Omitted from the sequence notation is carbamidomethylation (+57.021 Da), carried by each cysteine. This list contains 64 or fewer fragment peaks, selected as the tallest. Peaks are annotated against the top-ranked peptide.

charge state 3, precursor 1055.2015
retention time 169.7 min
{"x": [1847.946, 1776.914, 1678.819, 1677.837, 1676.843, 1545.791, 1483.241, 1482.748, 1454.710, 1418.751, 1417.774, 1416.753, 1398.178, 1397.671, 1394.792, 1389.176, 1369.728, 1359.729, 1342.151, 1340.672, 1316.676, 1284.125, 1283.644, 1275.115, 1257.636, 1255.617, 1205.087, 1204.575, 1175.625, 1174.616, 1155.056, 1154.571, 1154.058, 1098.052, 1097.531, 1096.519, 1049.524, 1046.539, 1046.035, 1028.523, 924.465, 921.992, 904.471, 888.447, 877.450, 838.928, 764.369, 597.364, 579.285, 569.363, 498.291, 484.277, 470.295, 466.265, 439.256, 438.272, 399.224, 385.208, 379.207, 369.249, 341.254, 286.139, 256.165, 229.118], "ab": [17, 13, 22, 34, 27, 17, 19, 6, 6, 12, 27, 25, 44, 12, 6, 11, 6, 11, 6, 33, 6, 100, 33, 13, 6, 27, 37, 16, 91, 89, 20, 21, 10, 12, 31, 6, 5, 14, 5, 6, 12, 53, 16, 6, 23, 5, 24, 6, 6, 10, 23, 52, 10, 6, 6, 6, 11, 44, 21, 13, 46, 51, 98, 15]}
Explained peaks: -
Top candidate: no peptide assigned
Measured neutral mass: 3162.583 Da

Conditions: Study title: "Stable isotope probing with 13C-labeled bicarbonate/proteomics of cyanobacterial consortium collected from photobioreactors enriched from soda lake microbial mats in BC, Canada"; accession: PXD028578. Recorded for this sample: organism: cyanobacterial consortium (Candidatus Phormidium alkaliphilum with heterotrophic bacteria); material: cell pellet; treatment: 13C-bicarbonate (2% 13C); setting: stirred photobioreactor, 16:8 h light:dark. Cleavage enzyme: trypsin. Instrument: Q Exactive (fragmentation by HCD).